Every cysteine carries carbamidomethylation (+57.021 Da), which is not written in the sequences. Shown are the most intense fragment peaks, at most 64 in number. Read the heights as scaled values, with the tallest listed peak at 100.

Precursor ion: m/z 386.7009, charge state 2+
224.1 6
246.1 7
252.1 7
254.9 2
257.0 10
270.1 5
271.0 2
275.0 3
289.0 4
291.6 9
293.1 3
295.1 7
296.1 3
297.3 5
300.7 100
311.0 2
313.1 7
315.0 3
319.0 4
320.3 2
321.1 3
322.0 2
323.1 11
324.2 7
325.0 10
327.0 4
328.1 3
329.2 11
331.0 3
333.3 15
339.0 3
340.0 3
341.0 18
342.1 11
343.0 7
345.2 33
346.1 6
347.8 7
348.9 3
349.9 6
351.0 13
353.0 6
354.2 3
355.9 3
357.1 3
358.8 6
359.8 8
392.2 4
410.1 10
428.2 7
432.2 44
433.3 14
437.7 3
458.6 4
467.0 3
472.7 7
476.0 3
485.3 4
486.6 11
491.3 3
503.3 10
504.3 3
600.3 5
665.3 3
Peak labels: 246.1 [y2], 345.2 [y3], 432.2 [y4], 503.3 [y5], 600.3 [y6], 300.7 [y6++], 329.2 [y7++], 270.1 [b3], 341.0 [b4], 428.2 [b5], 485.3 [y5-H2O], 291.6 [y6-H2O++], 323.1 [b4-H2O], 410.1 [b5-H2O], 665.3 [b7-H2O], 433.3 [y4 iso1], 504.3 [y5 iso1]
Proposed sequence: DGPASVRA, probability 99%
Modifications: none | Theoretical neutral mass: 771.3875 Da | Mass error: -0.3 ppm | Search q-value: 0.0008 | Protein match: Probable 5-methyltetrahydropteroyltriglutamate--homocysteine methyltransferase (met26, Q9UT19) | Species: Schizosaccharomyces pombe | Measured neutral mass: 771.387 Da | Termini: one end was not made by the enzyme | Order taken from the database: R7-A8

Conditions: The sample was prepared from Schizosaccharomyces pombe OY26. The sample: strain: oy26; material: whole cell lysate; extract: in-gel digest with AspN. The digesting enzyme was Asp-N. These are CID spectra acquired on LTQ Orbitrap Elite. Fragments were measured at unit resolution, so match them within 0.5 m/z.